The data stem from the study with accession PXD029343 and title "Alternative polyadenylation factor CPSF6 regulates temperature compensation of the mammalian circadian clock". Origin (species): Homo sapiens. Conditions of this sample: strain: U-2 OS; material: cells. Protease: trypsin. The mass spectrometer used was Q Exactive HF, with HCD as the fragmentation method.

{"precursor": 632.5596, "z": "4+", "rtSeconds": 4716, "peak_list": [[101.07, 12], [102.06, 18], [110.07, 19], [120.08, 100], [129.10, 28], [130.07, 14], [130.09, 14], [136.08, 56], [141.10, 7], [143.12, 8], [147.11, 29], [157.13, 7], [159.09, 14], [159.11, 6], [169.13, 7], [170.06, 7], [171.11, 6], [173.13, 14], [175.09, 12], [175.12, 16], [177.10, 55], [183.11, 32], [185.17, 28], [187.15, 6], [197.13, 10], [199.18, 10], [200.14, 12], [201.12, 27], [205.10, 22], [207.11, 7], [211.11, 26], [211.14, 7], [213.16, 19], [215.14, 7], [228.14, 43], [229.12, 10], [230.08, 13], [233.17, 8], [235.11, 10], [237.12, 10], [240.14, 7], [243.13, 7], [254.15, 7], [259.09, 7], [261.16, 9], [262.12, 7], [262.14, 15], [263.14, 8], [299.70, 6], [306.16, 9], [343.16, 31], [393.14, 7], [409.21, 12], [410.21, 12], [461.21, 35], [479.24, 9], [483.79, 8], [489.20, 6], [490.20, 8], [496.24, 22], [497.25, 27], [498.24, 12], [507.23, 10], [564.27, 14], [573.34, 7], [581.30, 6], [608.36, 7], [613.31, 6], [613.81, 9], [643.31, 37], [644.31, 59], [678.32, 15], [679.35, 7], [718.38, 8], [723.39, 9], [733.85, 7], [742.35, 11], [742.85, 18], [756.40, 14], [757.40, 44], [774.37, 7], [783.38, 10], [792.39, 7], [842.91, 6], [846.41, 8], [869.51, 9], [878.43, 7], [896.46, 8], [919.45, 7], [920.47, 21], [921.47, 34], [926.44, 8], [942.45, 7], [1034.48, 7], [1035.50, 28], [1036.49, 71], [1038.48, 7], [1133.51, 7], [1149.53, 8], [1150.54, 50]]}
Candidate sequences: {"GFGFVTYATVEEVDAAM(+15.99)N(+0.98)ARPHK": "confident"}
Intensity explained: 29%
Neutral mass: 2526.209 Da
Fragment matches: [(120.08, "imm F"), (136.08, "imm Y"), (177.10, "a2+"), (147.11, "y1+"), (129.10, "y1-H2O+"), (205.10, "b2+"), (110.07, "imm H"), (742.85, "y13++"), (102.06, "imm E"), (678.32, "y12++"), (564.27, "y10++"), (130.09, "y1-NH3+"), (498.24, "y9-NH3++"), (783.38, "y14-H2O++"), (723.39, "y6+"), (613.81, "y11++"), (926.44, "b9-H2O+"), (733.85, "y13-H2O++"), (262.12, "b3+"), (608.36, "y5+"), (792.39, "y14++"), (878.43, "y16++"), (842.91, "y15++")]